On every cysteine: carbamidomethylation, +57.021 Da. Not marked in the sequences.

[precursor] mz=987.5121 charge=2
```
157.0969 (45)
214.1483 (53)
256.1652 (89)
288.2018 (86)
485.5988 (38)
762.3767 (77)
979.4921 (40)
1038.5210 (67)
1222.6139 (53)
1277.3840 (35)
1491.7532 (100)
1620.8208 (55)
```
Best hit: GVVVGAGPDALYIASSNDIR
Match probability: 0.90
Modified residues: none
Molecular formula: C86H140N24O29
Theoretical neutral mass: 1973.0218 Da
Precursor mass error: -6.2 ppm
Explained intensity: 63%
Bonds covered: 6 of 19
Protein: Nucleoporin Nup159/Nup146 N-terminal domain-containing protein (ASPBRDRAFT_111806, A0A1L9V1Y5)
Protein positions: 67-86
Organism: Aspergillus brasiliensis
Neutral mass: 1973.010 Da
Ion assignments: b2+ 157.10; b3+ 256.17; y2+ 288.20; y7+ 762.38; y9+ 1038.52; y14+ 1491.75

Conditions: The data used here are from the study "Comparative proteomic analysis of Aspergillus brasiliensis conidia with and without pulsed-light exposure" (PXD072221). This one is from Aspergillus brasiliensis CBS 101740. The protein sample was treated with trypsin for digestion. Acquisition was done on Q Exactive HF.